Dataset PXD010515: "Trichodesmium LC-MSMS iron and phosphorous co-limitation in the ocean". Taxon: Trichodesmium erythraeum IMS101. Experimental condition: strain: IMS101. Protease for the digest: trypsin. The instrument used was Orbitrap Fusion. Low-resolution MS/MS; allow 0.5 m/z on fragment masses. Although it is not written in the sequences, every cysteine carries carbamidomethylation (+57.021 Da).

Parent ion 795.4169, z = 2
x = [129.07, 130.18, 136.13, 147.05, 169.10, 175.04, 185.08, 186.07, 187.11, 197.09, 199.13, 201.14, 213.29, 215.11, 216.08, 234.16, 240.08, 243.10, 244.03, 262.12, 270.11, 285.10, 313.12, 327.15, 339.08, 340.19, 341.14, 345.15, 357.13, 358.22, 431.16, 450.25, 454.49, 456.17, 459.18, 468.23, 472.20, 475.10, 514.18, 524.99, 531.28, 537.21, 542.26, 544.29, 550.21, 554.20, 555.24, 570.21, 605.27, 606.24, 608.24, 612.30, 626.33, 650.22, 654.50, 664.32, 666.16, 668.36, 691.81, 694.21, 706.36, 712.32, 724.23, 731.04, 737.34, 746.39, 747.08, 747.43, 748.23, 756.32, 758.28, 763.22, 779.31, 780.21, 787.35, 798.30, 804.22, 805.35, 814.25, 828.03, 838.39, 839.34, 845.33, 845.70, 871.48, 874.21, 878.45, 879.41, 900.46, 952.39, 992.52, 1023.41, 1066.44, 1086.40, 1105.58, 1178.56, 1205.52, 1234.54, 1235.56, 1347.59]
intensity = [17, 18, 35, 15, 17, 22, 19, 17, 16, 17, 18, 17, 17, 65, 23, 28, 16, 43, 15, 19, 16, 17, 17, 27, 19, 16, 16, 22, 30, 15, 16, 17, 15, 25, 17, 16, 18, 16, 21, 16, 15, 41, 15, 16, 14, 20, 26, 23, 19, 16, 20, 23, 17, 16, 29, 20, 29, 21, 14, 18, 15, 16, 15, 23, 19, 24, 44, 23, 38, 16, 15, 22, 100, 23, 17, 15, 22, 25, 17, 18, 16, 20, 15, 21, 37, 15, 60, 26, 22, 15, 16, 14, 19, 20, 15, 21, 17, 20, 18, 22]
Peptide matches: {"EIIENLVIESSESK": "secure"}
Modified residues: none
Calculated mass: 1588.8196 Da
Error: -0.2 ppm
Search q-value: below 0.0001
Precursor neutral mass: 1588.819 Da
Order not fixed by the main ion series: N5-L6, S11-E12
Assignments: 147.05: y1 | 234.16: y2 | 450.25: y4 | 537.21: y5 | 666.16: y6 | 779.31: y7 | 878.45: y8 | 1105.58: y10 | 1234.54: y11 | 1347.59: y12 | 731.04: y13(2+) | 243.10: b2 | 712.32: b6 | 129.07: y1-H2O | 345.15: y3-H2O | 215.11: a2 | 780.21: y7 isotope | 879.41: y8 isotope | 1235.56: y11 isotope